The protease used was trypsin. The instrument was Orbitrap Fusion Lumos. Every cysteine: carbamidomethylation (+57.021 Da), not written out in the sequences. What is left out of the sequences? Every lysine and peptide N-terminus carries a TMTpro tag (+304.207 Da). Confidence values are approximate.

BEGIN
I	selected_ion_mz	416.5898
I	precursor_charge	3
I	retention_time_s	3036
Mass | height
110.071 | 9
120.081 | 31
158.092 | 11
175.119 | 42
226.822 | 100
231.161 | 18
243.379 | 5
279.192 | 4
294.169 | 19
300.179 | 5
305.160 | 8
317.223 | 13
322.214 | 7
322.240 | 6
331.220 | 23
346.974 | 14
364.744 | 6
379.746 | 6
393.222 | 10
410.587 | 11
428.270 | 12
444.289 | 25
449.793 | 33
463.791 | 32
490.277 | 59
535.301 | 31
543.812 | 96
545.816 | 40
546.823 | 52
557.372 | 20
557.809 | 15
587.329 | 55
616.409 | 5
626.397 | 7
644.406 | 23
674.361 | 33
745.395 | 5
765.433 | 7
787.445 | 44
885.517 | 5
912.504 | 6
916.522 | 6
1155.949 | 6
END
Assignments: 120.08 immonium F, 158.09 y(1)-17, 175.12 y(1), 231.16 b(1)^2, 279.19 b(2)-17^2, 294.17 y(5)^2, 305.16 y(2)-17, 322.21 b(3)-18^2, 331.22 b(3)^2, 379.75 b(4)^2, 393.22 y(3), 410.59 parent-18^3, 428.27 b(5)^2, 463.79 b(6)^2, 490.28 y(4), 557.37 b(2)-17, 587.33 y(5), 644.41 b(3)-17, 674.36 y(6), 787.45 y(7)
Rank 1: RLSPPAFR
Match confidence: 99%
Calculated monoisotopic mass: 1246.7471 Da
Mass error: +0.4 ppm
Intensity explained: 49%
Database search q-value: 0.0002
Neutral mass: 1246.748 Da